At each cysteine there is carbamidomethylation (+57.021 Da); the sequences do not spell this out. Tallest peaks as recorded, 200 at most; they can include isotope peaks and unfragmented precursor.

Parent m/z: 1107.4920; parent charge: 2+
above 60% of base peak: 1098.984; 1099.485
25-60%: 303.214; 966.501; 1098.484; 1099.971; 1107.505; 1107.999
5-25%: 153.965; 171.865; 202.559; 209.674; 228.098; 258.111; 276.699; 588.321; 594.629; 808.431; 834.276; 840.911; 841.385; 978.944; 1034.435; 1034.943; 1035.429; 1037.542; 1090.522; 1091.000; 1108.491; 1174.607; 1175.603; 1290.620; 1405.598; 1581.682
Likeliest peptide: QEFEVM(+31.99)EDHAGTYGLGDRK (confidence 0.35); else something unlisted (confidence 0.65)
Measured neutral mass: 2212.969 Da
Fragment matches: 303.214 is y2, 808.431 is y7, 966.501 is y9, 1037.542 is y10, 1174.607 is y11, 1581.682 is y14, 978.944 is y17^2+, 258.111 is b2, 1034.435 is b18^2+, 1034.943 is y18-NH3^2+, 1098.484 is precursor-H2O^2+, 1098.984 is precursor-NH3^2+, 1099.485 is precursor-NH3^2+ M+1, 1175.603 is y11 M+1

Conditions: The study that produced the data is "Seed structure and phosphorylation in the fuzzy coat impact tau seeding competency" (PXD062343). The origin of the sample is Homo sapiens. Sample details: treatment: GSK3 beta + SAPK4 (MAPK13) + CK1 delta kinases. Enzyme used for proteolysis: trypsin. Precursors were fragmented using HCD; instrument: Orbitrap Exploris 480.